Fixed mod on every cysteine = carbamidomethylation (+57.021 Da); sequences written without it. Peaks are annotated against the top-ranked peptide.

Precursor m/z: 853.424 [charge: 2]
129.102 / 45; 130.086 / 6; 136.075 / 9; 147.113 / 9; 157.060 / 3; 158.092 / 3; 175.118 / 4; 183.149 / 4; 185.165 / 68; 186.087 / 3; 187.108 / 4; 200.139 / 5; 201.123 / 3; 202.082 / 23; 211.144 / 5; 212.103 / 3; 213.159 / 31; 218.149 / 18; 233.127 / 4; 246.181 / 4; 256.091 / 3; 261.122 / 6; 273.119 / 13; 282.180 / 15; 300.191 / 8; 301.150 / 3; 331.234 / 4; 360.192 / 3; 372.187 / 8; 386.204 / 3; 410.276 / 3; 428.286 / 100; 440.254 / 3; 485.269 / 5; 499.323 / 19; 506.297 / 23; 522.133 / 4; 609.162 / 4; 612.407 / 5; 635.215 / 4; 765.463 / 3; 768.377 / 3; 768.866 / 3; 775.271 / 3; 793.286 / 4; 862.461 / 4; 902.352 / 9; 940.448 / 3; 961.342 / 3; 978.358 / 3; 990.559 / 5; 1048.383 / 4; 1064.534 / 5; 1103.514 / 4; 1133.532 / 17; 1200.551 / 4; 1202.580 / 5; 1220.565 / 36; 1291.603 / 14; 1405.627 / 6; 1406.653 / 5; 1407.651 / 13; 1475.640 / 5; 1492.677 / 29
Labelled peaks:
147.113 → y1 +K
246.181 → y2 +V
506.297 → y4 +PY
862.461 → y8
1064.534 → y10 +SN[Deamidated]
1407.651 → y13 +PMD
768.377 → y14^2 +K
1200.551 → b12
129.102 → y1-18
130.086 → y1-17
282.180 → b3-17
136.075 → Y immonium
Leading candidate: GLKPMDSN[Deamidated]GLADPYVK
Confidence: leaning, 65%

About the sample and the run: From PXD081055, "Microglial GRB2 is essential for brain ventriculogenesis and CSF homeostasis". Taxon: Mus musculus. Recorded for this sample: material: whole brain; genotype: wild type (Grb2 fl/fl control). Protease for the digest: trypsin. Acquisition: HCD on Q Exactive Plus.